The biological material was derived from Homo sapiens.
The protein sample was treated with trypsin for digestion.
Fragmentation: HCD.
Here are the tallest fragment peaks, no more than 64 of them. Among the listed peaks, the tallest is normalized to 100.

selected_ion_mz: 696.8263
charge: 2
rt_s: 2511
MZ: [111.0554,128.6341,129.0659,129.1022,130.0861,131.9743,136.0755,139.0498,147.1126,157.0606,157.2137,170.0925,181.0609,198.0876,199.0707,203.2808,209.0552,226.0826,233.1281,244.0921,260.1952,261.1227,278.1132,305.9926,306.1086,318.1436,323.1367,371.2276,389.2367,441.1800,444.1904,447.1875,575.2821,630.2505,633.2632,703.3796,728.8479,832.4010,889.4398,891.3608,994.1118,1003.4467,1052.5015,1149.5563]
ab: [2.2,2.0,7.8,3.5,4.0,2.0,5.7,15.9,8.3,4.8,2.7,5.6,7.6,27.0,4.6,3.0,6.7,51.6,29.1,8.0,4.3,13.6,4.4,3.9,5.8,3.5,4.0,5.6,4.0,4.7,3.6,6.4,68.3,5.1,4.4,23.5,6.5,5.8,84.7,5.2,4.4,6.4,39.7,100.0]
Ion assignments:
y1: 147.1126
y2: 260.1952
y3: 389.2367
y5: 703.3796
y7: 889.4398
y8: 1052.5015
y9: 1149.5563
y9²⁺: 575.2821
b2: 244.0921
y1-H2O: 129.1022
y1-NH3: 130.0861
y3-H2O: 371.2276
b2-H2O: 226.0826
b3-H2O: 323.1367
internal PY-CO: 233.1281
internal PY: 261.1227
internal PYG: 318.1436
internal EWQ: 444.1904
internal PYGE: 447.1875
internal PYGEW: 633.2632
immonium Y: 136.0755
Match: [+42.0106]-SNPYGEWQEIK
Probability: 99%
Mods: acetylation on the N-terminus
Elemental formula: C63H89N15O21
Calculated mass: 1391.6357 Da
Matched intensity: 77%
Backbone bonds with an ion: 7 of 10
Residues whose order the peaks leave open: S1-N2, G5-E6, W7-Q8